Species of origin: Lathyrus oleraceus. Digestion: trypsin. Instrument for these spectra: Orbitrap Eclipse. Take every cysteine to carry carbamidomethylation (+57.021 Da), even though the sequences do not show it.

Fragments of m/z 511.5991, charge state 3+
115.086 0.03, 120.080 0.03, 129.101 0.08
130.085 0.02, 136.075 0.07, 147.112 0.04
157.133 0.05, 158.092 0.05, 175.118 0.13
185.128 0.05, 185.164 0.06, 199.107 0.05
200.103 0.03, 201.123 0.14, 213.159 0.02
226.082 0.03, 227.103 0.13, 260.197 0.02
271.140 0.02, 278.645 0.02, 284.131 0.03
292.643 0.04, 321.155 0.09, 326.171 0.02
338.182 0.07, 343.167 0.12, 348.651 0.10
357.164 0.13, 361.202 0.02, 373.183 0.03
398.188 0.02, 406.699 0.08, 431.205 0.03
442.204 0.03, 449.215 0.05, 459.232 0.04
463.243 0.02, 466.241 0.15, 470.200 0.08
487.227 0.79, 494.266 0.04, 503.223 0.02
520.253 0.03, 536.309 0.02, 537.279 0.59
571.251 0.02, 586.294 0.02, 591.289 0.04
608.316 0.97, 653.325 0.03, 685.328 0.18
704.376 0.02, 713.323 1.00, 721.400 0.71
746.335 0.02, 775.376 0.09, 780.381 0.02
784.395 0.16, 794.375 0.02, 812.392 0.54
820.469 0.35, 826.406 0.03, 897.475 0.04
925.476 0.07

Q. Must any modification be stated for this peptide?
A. No, nothing to report.

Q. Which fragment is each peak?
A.
| m/z | ion |
|---|---|
| 136.075 | immonium Y |
| 157.133 | internal LA-CO |
| 158.092 | y1-NH3 |
| 175.118 | y1 |
| 185.128 | internal LA |
| 185.164 | internal VL-CO |
| 199.107 | internal PE-CO |
| 200.103 | internal AQ |
| 213.159 | internal VL |
| 227.103 | internal PE |
| 271.140 | internal AAQ |
| 284.131 | b5-NH3++ |
| 292.643 | b5++ |
| 321.155 | y2-NH3 |
| 326.171 | internal PEV |
| 338.182 | y2 |
| 348.651 | b6-NH3++ |
| 357.164 | b6++ |
| 361.202 | y6++ |
| 373.183 | b3 |
| 398.188 | b7-NH3++ |
| 406.699 | b7++ |
| 449.215 | y3-NH3 |
| 459.232 | a4 |
| 463.243 | b8++ |
| 466.241 | y3 |
| 470.200 | b4-NH3 |
| 487.227 | b4 |
| 520.253 | y4-NH3 |
| 537.279 | y4 |
| 591.289 | y5-NH3 |
| 608.316 | y5 |
| 685.328 | a6 |
| 704.376 | y6-NH3 |
| 713.323 | b6 |
| 721.400 | y6 |
| 784.395 | a7 |
| 794.375 | b7-H2O |
| 812.392 | b7 |
| 820.469 | y7 |
| 897.475 | a8 |
| 925.476 | b8 |

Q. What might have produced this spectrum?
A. SRENPEVLAAQYR
Match confidence: 99%
Runners-up: nothing close

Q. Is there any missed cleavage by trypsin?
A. 1, located after R2.

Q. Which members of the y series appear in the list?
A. y1, y2, y3, y4, y5, y6 and y7.